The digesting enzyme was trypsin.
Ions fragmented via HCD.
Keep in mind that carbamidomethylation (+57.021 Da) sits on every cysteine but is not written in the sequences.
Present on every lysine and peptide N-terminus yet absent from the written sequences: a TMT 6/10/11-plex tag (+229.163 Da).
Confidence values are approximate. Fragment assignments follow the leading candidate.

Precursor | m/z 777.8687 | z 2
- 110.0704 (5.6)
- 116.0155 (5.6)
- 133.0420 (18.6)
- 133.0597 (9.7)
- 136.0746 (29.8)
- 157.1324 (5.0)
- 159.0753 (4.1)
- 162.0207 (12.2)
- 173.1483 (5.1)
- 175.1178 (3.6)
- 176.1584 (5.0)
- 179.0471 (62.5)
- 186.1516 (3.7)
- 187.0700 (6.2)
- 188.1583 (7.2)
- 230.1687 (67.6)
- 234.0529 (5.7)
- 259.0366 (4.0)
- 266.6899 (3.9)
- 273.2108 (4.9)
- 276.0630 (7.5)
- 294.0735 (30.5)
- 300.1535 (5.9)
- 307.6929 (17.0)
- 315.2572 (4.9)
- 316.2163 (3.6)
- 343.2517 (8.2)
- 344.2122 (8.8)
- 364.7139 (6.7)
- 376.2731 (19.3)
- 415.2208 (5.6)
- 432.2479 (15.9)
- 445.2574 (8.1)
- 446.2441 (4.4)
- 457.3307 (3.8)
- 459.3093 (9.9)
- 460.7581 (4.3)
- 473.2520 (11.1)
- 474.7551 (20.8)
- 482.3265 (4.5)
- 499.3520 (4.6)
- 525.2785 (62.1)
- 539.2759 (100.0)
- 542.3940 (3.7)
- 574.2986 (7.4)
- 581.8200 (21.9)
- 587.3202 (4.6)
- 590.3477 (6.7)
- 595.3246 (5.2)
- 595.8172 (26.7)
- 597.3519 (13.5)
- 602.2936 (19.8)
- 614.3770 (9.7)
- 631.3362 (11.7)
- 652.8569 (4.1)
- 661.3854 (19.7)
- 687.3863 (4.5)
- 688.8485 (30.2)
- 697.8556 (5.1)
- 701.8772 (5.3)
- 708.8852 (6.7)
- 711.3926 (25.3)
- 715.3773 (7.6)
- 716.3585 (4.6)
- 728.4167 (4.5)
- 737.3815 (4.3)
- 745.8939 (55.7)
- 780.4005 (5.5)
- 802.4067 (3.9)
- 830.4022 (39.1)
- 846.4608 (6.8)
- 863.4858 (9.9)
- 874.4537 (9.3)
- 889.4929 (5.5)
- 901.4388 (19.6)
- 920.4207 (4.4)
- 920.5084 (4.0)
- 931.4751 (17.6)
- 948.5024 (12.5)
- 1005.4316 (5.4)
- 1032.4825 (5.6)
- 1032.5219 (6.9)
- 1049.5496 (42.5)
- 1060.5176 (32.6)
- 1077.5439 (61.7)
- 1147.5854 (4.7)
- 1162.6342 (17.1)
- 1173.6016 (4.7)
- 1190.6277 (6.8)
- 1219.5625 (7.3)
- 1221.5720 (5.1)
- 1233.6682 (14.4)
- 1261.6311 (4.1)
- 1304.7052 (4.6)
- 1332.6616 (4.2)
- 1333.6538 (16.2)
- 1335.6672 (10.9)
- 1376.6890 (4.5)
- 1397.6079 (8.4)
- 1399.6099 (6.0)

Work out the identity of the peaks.
179.05 y1 +C; 294.07 y2 +D; 343.25 b1 +L; 499.35 b2 +R; 614.38 b3 +D; 728.42 b4 +N; 446.24 b5 2+ +Y; 948.50 b6 +G; 474.76 b6 2+; 1077.54 b7 +E; 539.28 b7 2+; 1190.63 b8 +L; 595.82 b8 2+; 631.34 b9 2+ +A; 1376.69 b10 +D; 688.85 b10 2+; 276.06 y2-H2O; 482.33 b2-NH3; 597.35 b3-NH3; 711.39 b4-NH3; 874.45 b5-NH3; 931.48 b6-NH3; 1060.52 b7-NH3; 1173.60 b8-NH3; 315.26 a1; 920.51 a6; 1049.55 a7; 1162.63 a8; 159.08 internal GE-CO; 187.07 internal GE; 300.15 internal GEL; 133.04 Imm-C(cam); 136.07 Imm-Y; 230.17 cleaved tag

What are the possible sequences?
{"LRDNYGELADC": "very high"}